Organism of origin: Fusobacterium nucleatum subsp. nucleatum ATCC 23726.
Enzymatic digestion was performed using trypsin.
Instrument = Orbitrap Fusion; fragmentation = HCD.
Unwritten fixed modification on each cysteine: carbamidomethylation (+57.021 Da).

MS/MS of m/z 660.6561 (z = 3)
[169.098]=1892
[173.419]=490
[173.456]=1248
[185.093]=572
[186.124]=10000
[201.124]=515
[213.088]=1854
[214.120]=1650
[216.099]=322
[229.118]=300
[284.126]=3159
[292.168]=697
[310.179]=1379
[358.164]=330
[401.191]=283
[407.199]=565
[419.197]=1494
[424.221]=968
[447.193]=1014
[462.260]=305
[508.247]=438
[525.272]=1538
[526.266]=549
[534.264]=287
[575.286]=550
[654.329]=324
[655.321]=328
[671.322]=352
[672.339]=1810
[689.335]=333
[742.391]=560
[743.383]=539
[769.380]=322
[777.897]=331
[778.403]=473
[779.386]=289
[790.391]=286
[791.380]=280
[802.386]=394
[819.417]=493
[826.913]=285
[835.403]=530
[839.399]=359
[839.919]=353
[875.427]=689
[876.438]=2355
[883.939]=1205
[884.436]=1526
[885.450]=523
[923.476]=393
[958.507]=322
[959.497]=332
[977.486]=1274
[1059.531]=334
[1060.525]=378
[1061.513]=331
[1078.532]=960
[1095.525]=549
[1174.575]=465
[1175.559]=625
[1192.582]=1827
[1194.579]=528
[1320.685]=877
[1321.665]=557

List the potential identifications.
1. NVPDAYKNTTGFFTNYK: 0.99

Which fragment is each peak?
m/z 185.093: int(PD-CO)
m/z 186.124: a2
m/z 213.088: int(PD)
m/z 214.120: b2
m/z 216.099: int(NT)
m/z 284.126: int(PDA)
m/z 292.168: y2-H2O
m/z 310.179: y2
m/z 407.199: y3-NH3
m/z 424.221: y3
m/z 447.193: int(PDAY)
m/z 508.247: y4-NH3
m/z 525.272: y4
m/z 575.286: int(PDAYK)
m/z 654.329: y5-H2O
m/z 655.321: y5-NH3
m/z 672.339: y5
m/z 689.335: int(PDAYKN)
m/z 769.380: y13-NH3 2+
m/z 777.897: y13 2+
m/z 778.403: y13 2+ iso1
m/z 802.386: y6-NH3
m/z 819.417: y6
m/z 826.913: b15-H2O 2+
m/z 835.403: y14 2+
m/z 875.427: y15-NH3 2+
m/z 876.438: y7
m/z 883.939: y15 2+
m/z 884.436: b8-H2O
m/z 977.486: y8
m/z 1060.525: y9-H2O
m/z 1061.513: y9-NH3
m/z 1078.532: y9
m/z 1174.575: y10-H2O
m/z 1175.559: y10-NH3
m/z 1192.582: y10
m/z 1320.685: y11

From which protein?
ABC transporter, solute-binding protein (HMPREF0397_0709, D5RBX4), residues 118 to 134.

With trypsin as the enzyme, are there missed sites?
1, on the C-terminal side of K7.

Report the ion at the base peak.
m/z 186.124 is assigned as a2, that is, the first 2 residues (NV), charge 1+, minus CO.

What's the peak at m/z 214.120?
m/z 214.120, ion b2, the first 2 residues (NV), charge 1+.